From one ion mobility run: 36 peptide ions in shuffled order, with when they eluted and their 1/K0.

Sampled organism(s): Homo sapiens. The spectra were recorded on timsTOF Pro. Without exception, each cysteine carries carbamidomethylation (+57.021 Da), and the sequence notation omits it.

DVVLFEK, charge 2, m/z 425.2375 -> 1/K0 0.780, RT 49.6 min
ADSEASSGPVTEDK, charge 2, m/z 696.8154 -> 1/K0 0.954, RT 19.2 min
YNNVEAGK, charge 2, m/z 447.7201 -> 1/K0 0.822, RT 3.3 min
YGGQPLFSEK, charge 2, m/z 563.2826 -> 1/K0 0.899, RT 39.5 min
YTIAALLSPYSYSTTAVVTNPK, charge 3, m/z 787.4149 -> 1/K0 1.021, RT 90.2 min
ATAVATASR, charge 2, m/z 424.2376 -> 1/K0 0.770, RT 17.5 min
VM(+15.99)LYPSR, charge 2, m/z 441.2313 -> 1/K0 0.849, RT 31.4 min
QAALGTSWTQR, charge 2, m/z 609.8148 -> 1/K0 0.911, RT 36.2 min
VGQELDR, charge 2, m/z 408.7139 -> 1/K0 0.761, RT 16.6 min
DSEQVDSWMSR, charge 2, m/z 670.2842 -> 1/K0 0.963, RT 47.3 min
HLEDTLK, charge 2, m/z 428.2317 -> 1/K0 0.837, RT 17.9 min
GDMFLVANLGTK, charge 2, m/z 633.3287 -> 1/K0 0.951, RT 68.7 min
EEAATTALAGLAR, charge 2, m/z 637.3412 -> 1/K0 0.955, RT 51.9 min
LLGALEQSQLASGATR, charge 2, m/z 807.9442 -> 1/K0 1.054, RT 55.0 min
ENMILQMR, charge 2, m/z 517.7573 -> 1/K0 0.866, RT 48.4 min
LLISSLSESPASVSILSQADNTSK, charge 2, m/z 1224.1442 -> 1/K0 1.299, RT 83.0 min
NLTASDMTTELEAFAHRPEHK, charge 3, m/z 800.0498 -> 1/K0 0.987, RT 63.0 min
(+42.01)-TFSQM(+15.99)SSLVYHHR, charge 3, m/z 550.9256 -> 1/K0 0.837, RT 29.1 min
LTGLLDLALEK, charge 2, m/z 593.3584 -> 1/K0 0.930, RT 79.5 min
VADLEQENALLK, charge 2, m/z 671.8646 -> 1/K0 0.987, RT 51.9 min
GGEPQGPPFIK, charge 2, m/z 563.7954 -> 1/K0 0.881, RT 43.4 min
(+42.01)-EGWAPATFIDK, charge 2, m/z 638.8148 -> 1/K0 0.943, RT 46.3 min
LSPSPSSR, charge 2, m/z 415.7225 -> 1/K0 0.773, RT 13.8 min
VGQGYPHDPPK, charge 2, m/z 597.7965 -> 1/K0 0.932, RT 19.8 min
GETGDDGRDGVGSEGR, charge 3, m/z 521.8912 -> 1/K0 0.778, RT 14.6 min
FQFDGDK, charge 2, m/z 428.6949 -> 1/K0 0.779, RT 31.0 min
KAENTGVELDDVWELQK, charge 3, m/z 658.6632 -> 1/K0 0.892, RT 63.3 min
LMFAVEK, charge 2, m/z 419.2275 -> 1/K0 0.774, RT 45.8 min
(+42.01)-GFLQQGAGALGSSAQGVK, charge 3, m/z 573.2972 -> 1/K0 0.829, RT 65.1 min
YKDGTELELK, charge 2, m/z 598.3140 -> 1/K0 0.940, RT 30.0 min
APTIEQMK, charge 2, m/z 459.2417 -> 1/K0 0.824, RT 27.9 min
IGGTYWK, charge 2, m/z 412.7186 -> 1/K0 0.771, RT 33.5 min
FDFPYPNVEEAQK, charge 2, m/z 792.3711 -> 1/K0 1.045, RT 66.7 min
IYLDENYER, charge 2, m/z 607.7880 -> 1/K0 0.953, RT 41.1 min
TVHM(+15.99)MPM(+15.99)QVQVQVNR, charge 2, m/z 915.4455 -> 1/K0 1.108, RT 36.0 min
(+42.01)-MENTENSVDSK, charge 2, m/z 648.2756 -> 1/K0 1.000, RT 32.9 min